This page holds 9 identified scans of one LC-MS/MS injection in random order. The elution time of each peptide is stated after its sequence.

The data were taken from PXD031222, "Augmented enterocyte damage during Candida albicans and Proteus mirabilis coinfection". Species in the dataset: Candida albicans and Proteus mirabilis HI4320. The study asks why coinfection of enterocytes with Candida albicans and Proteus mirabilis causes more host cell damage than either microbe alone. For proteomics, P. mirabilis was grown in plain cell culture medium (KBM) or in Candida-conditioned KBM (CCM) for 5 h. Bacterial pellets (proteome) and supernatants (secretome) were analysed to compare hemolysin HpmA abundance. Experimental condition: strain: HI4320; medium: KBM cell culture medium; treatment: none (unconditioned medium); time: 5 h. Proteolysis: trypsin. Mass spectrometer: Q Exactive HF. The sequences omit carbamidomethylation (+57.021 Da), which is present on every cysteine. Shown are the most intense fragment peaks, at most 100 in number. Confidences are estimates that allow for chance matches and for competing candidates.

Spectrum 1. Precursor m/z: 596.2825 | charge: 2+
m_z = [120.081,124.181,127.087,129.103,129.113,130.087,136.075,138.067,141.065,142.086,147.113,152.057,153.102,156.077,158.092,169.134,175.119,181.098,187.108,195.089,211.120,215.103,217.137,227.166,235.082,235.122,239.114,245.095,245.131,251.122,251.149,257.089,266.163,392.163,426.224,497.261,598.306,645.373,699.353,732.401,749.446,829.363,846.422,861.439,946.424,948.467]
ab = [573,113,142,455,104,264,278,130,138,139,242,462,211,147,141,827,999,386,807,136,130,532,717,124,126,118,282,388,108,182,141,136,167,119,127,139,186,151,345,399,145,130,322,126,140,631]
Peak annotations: 175.119 = y1+ +R, 426.224 = y3+ +NH, 497.261 = y4+ +A, 598.306 = y5+ +T, 699.353 = y6+ +T, 846.422 = y7+ +F, 215.103 = b2+ +DV, 158.092 = y1-NH3+, 187.108 = a2+, 120.081 = immonium F, 129.113 = immonium R
Leading candidate: DVMFTTANHR, 99%
Recorded at 29.7 min

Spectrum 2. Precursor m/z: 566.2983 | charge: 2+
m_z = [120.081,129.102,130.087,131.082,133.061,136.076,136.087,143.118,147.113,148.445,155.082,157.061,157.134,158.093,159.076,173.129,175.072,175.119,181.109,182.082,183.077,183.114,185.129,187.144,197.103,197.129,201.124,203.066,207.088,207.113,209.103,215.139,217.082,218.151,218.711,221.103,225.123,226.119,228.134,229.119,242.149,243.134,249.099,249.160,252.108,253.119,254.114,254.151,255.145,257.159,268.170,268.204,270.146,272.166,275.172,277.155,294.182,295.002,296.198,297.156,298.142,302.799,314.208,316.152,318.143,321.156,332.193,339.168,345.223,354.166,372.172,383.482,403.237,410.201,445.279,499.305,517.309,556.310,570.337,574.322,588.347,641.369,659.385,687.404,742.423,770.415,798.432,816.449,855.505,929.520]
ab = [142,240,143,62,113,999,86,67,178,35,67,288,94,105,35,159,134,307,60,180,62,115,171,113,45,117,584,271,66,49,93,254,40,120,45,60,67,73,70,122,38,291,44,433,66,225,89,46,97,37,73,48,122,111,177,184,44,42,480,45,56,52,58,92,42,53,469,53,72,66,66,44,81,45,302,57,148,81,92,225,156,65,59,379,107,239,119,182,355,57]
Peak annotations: 147.113 = y1+ +K, 218.151 = y2+ +A, 275.172 = y3+ +G, 332.193 = y4+ +G, 445.279 = y5+ +L, 574.322 = y6+ +E, 687.404 = y7+ +L, 816.449 = y8+ +E, 203.066 = b2+ +SD, 316.152 = b3+ +L, 129.102 = y1-H2O+, 130.087 = y1-NH3+, 201.124 = y2-NH3+, 556.310 = y6-H2O+, 798.432 = y8-H2O+, 298.142 = b3-H2O+, 175.072 = a2+, 228.134 = int(LGG)
Leading candidate: SDLELELGGAK, 99%
Recorded at 61.5 min

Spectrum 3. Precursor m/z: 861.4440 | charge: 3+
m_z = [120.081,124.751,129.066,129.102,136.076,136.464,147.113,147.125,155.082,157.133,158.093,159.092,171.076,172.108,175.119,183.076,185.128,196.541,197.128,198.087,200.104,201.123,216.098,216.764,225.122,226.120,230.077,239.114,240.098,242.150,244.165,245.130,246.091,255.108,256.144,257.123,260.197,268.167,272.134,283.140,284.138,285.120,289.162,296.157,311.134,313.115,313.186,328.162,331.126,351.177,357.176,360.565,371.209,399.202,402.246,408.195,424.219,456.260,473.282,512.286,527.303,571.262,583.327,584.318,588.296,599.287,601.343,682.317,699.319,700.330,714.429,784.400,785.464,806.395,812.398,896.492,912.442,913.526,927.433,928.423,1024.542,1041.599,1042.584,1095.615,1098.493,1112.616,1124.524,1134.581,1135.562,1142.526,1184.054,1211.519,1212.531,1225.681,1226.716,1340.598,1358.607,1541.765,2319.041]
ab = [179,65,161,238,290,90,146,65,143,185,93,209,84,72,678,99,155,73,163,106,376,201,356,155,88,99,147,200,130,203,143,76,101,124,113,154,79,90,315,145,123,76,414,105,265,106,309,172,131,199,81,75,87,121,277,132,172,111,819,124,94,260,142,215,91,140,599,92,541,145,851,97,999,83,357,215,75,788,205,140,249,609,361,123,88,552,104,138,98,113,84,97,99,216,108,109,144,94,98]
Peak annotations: 175.119 = y1+ +R, 289.162 = y2+ +N, 402.246 = y3+ +I, 473.282 = y4+ +A, 601.343 = y5+ +Q, 714.429 = y6+ +L, 785.464 = y7+ +A, 913.526 = y8+ +Q, 1112.616 = y10+ +AQ, 351.177 = b3+ +VNH, 408.195 = b4+ +G, 571.262 = b5+ +Y, 699.319 = b6+ +Q, 812.398 = b7+ +I, 927.433 = b8+ +D, 1142.526 = b10+ +NT, 158.093 = y1-NH3+, 272.134 = y2-NH3+, 456.260 = y4-NH3+, 584.318 = y5-NH3+, 896.492 = y8-NH3+, 1024.542 = y9-NH3+, 1124.524 = b10-H2O+, 1212.531 = b11-NH3+, 1340.598 = b12-NH3+, 157.133 = int(LA-CO), 172.108 = int(AQ-CO), 185.128 = int(LA), 198.087 = int(NT-H2O), 200.104 = int(AQ), 216.098 = int(NT), 230.077 = int(DN), 242.150 = int(QI), 257.123 = int(QQ), 313.115 = int(DNT-H2O), 313.186 = int(QLA), 328.162 = int(AQQ), 331.126 = int(DNT), 357.176 = int(QID), 399.202 = int(AQQA), 136.076 = immonium Y
Leading candidate: VNHGYQIDNTSQLAQQALQAINR, 99%
Recorded at 138.8 min

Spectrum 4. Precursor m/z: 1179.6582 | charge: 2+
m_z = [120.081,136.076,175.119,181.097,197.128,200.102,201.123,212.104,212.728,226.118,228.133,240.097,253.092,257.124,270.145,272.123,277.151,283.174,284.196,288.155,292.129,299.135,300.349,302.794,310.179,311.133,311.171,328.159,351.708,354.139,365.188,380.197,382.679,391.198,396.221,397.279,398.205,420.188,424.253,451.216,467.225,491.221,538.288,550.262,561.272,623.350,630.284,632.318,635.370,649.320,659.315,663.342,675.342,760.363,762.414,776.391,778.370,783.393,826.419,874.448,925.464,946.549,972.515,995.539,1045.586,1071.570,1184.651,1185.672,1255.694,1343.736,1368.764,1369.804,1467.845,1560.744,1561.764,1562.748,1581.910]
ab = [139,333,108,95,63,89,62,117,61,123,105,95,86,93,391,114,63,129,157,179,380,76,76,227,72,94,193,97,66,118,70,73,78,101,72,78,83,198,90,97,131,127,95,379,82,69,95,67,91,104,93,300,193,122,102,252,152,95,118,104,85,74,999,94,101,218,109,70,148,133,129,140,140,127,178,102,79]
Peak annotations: 310.179 = y2+ +YK, 538.288 = y4+ +DI, 675.342 = y5+ +H, 776.391 = y6+ +T, 972.515 = y8+ +PV, 1071.570 = y9+ +V, 1184.651 = y10+ +L, 1255.694 = y11+ +A, 1368.764 = y12+ +L, 1467.845 = y13+ +V, 288.155 = b3+ +TSV, 451.216 = b4+ +Y, 778.370 = b7+ +QQA, 270.145 = b3-H2O+, 561.272 = b5-H2O+, 760.363 = b7-H2O+, 284.196 = int(AIV), 328.159 = int(QQA), 354.139 = int(THD), 391.198 = int(VYQ), 397.279 = int(AIVL), 420.188 = int(YQQ), 467.225 = int(THDI), 491.221 = int(YQQA), 550.262 = int(PVTHD), 663.342 = int(PVTHDI), 136.076 = immonium Y
Leading candidate: TSVYQQAIVLALVPVTHDIYK, 99%
Recorded at 162.1 min

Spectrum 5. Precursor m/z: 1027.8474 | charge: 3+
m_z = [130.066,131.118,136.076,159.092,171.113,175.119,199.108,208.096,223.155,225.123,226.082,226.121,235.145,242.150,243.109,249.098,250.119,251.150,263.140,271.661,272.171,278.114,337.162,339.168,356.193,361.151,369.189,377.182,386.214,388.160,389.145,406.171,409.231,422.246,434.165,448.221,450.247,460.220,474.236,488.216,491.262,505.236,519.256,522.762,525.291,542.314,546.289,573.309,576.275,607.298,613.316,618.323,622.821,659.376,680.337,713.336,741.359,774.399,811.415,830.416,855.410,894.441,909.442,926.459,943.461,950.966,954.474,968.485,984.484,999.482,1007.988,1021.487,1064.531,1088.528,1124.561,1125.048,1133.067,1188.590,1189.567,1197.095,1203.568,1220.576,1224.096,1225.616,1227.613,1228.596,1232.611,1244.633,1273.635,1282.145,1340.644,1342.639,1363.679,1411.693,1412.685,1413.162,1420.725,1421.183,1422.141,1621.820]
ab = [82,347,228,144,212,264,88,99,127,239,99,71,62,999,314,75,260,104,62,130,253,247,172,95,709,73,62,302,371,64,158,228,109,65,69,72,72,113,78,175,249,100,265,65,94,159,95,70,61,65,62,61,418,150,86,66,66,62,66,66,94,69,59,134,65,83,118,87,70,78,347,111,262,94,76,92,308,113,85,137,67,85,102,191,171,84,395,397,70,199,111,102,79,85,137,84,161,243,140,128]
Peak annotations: 175.119 = y1+ +R, 386.214 = y3+ +PN, 542.314 = y4+ +R, 271.661 = y4++, 522.762 = y9++, 1244.633 = y11+ +SL, 622.821 = y11++, 680.337 = y12++ +D, 950.966 = y16++, 1007.988 = y17++ +N, 1064.531 = y18++ +I, 1133.067 = y19++ +H, 1197.095 = y20++ +Q, 1232.611 = y21++ +A, 1282.145 = y22++ +V, 1363.679 = y23++ +Y, 242.150 = b2+ +IQ, 356.193 = b3+ +N, 519.256 = b4+ +Y, 618.323 = b5+ +V, 954.474 = b8+ +AQH, 369.189 = y3-NH3+, 525.291 = y4-NH3+, 741.359 = y6-NH3+, 855.410 = y7-NH3+, 1227.613 = y11-NH3+, 1342.639 = y12-NH3+, 999.482 = y17-NH3++, 1224.096 = y21-NH3++, 1273.635 = y22-NH3++, 1411.693 = y24-H2O++, 225.123 = b2-NH3+, 339.168 = b3-NH3+, 491.262 = a4+, 171.113 = int(VA), 223.155 = int(HI-CO), 235.145 = int(YV-CO), 243.109 = int(QN), 250.119 = int(NY-CO), 251.150 = int(HI), 263.140 = int(YV), 278.114 = int(NY), 337.162 = int(AQH), 377.182 = int(NYV), 406.171 = int(QNY), 448.221 = int(NYVA), 450.247 = int(AQHI), 136.076 = immonium Y, 159.092 = immonium W
Leading candidate: IQNYVAQHINNQWIDSLTANSERPNR, 99%
Recorded at 117.7 min

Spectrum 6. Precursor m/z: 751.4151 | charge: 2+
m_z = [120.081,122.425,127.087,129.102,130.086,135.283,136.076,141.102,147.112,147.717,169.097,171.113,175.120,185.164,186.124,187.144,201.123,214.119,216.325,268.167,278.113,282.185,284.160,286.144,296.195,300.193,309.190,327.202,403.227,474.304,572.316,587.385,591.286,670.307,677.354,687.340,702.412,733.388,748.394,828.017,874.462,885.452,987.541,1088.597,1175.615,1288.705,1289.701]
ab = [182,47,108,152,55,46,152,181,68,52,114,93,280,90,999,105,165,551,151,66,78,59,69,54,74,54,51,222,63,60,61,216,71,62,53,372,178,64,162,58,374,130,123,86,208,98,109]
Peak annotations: 175.120 = y1+ +R, 474.304 = y4+ +TVV, 587.385 = y5+ +I, 702.412 = y6+ +D, 874.462 = y8+ +GD, 987.541 = y9+ +L, 1088.597 = y10+ +T, 1175.615 = y11+ +S, 1288.705 = y12+ +L, 214.119 = b2+ +NV, 327.202 = b3+ +L, 309.190 = b3-H2O+, 186.124 = a2+, 171.113 = int(LG), 201.123 = int(LS), 300.193 = int(VLS), 1289.701 = y12+ isotope
Leading candidate: NVLSTLGDDITVVR, 99%
Recorded at 134.0 min

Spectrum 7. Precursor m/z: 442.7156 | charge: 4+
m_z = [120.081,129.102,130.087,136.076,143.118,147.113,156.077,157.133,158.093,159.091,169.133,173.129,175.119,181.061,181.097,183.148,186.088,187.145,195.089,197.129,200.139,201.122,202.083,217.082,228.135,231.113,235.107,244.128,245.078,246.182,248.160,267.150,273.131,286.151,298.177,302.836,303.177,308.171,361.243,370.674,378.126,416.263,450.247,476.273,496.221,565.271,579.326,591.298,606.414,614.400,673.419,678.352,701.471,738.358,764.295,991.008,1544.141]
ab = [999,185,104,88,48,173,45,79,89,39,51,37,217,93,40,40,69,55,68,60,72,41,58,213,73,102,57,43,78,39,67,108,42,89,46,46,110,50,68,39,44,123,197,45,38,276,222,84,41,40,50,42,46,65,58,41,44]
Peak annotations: 175.119 = y1+ +R, 303.177 = y2+ +Q, 450.247 = y3+ +F, 565.271 = y4+ +D, 678.352 = y5+ +L, 245.078 = b2+ +DE, 764.295 = b7+, 496.221 = b9++ +LN, 158.093 = y1-NH3+, 286.151 = y2-NH3+, 217.082 = a2+, 200.139 = int(LN-CO), 228.135 = int(LN), 120.081 = immonium F
Leading candidate: DESGTHHLNVLDFQR, 99%
Recorded at 57.5 min

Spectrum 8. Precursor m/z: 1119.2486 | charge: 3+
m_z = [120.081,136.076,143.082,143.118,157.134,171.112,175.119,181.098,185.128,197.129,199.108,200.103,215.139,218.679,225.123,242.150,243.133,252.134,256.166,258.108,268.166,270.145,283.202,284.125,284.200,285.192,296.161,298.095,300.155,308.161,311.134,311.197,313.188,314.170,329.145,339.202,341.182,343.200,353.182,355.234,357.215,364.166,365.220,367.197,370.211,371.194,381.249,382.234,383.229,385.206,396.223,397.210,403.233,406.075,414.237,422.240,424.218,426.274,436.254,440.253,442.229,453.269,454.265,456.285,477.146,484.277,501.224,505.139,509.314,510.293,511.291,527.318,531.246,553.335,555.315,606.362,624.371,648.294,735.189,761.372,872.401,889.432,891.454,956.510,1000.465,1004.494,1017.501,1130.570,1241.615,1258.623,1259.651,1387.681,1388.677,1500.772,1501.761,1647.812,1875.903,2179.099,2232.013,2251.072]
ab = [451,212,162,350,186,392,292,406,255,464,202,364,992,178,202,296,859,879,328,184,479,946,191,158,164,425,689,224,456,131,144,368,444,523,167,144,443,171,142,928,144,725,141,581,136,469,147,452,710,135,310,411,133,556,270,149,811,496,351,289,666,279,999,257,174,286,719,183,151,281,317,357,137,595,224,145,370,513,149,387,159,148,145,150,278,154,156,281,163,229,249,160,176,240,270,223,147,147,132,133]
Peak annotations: 364.166 = y3+ +CGK, 501.224 = y4+ +H, 648.294 = y5+ +F, 761.372 = y6+ +L, 889.432 = y7+ +Q, 1017.501 = y8+ +Q, 1130.570 = y9+ +L, 1258.623 = y10+ +Q, 1387.681 = y11+ +E, 1500.772 = y12+ +L, 1647.812 = y13+ +F, 243.133 = b2+ +EL, 314.170 = b3+ +A, 385.206 = b4+ +A, 442.229 = b5+ +G, 555.315 = b6+ +L, 872.401 = y7-NH3+, 1000.465 = y8-NH3+, 1241.615 = y10-NH3+, 225.123 = b2-H2O+, 296.161 = b3-H2O+, 367.197 = b4-H2O+, 424.218 = b5-H2O+, 215.139 = a2+, 357.215 = a4+, 414.237 = a5+, 527.318 = a6+, 200.103 = int(AAG), 242.150 = int(AGL), 252.134 = int(PTA-H2O), 256.166 = int(LAA), 268.166 = int(GLP), 270.145 = int(PTA), 313.188 = int(LAAG), 339.202 = int(AGLP), 353.182 = int(LEQ-H2O), 355.234 = int(AIAV), 370.211 = int(QLQ), 371.194 = int(LEQ), 383.229 = int(LPTA), 454.265 = int(PTAIA), 484.277 = int(LEQL), 553.335 = int(PTAIAV), 120.081 = immonium F, 1388.677 = y11+ isotope
Leading candidate: ELAAGLPTAIAVASTDNLFLEQLQQLFHCGK, 99%
Recorded at 184.6 min

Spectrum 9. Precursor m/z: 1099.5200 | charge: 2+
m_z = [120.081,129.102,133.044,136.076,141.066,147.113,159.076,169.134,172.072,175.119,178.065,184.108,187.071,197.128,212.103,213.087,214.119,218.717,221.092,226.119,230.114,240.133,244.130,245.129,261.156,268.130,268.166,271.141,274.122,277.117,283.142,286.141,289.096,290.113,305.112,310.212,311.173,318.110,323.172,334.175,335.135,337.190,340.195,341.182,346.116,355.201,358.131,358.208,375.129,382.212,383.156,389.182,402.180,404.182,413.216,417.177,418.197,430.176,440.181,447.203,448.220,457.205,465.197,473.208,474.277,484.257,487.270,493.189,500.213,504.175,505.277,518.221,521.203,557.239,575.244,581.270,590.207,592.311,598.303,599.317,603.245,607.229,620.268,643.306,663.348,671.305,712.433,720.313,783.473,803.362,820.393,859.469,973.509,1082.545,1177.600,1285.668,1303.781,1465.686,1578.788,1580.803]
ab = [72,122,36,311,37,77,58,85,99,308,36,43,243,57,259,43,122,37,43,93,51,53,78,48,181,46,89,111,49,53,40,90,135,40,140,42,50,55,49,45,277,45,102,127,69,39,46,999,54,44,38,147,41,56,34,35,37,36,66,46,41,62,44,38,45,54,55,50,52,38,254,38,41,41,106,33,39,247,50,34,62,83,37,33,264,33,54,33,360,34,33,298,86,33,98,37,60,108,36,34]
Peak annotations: 147.113 = y1+ +K, 261.156 = y2+ +N, 358.208 = y3+ +P, 505.277 = y4+ +F, 592.311 = y5+ +S, 663.348 = y6+ +A, 859.469 = y8+ +PV, 973.509 = y9+ +N, 1177.600 = y11+ +GF, 1465.686 = y13+ +CQ, 1578.788 = y14+ +I, 187.071 = b2+ +GE, 286.141 = b3+ +V, 457.205 = b5+ +NG, 620.268 = b6+ +Y, 129.102 = y1-H2O+, 244.130 = y2-NH3+, 340.195 = y3-H2O+, 341.182 = y3-NH3+, 487.270 = y4-H2O+, 268.130 = b3-H2O+, 383.156 = b4-NH3+, 440.181 = b5-NH3+, 603.245 = b6-NH3+, 159.076 = a2+, 169.134 = int(PV-CO), 172.072 = int(NG), 184.108 = int(NP-CO), 197.128 = int(PV), 212.103 = int(NP), 214.119 = int(VN), 221.092 = int(GY), 245.129 = int(FP), 268.166 = int(PVA), 271.141 = int(VNG), 274.122 = int(IC), 289.096 = int(CQ), 311.173 = int(NPV), 334.175 = int(GYI), 335.135 = int(NGY), 346.116 = int(CQG), 382.212 = int(NPVA), 402.180 = int(ICQ), 448.220 = int(NGYI), 493.189 = int(CQGF), 599.317 = int(PVASFP), 120.081 = immonium F, 133.044 = immonium C(cam), 136.076 = immonium Y
Leading candidate: GEVNGYICQGFNPVASFPNK, 99%
Recorded at 133.3 min